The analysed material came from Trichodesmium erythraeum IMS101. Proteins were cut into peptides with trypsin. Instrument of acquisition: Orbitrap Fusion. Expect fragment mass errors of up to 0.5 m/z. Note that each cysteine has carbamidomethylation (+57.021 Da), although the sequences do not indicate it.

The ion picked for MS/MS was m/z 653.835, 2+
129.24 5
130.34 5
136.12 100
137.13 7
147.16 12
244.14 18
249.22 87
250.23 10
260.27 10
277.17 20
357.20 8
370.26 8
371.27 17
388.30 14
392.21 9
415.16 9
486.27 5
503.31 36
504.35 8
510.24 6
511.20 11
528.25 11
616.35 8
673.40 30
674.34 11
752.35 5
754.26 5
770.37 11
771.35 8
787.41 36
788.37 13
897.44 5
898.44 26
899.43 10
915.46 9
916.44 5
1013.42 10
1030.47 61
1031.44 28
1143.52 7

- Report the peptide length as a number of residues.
  The peptide has 11 residues.

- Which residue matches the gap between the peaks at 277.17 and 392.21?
  Taking the difference yields 115.04, in agreement with aspartate (D), residue mass 115.03.

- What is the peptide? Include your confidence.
    YLDQNGIDQLK - 99%

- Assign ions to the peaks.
  129.24 y1-18; 147.16 y1; 249.22 a2; 260.27 y2; 277.17 b2; 370.26 y3-18; 371.27 y3-17; 388.30 y3; 392.21 b3; 486.27 y4-17; 503.31 y4; 504.35 y4 isotope; 616.35 y5; 673.40 y6; 770.37 y7-17; 787.41 y7; 788.37 y7 isotope; 897.44 y8-18; 898.44 y8-17; 899.43 y8-17 isotope; 915.46 y8; 916.44 y8 isotope; 1013.42 y9-17; 1030.47 y9; 1031.44 y9 isotope

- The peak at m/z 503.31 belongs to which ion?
  Ion y4 is the peak at m/z 503.31: the last 4 residues (DQLK), charge 1+.

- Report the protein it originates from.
  Allophycocyanin, beta subunit (Tery_3835, Q10XZ6), residues 18 to 28.

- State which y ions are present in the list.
  y1, y2, y3, y4, y5, y6, y7, y8 and y9.

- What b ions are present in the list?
  b2 and b3.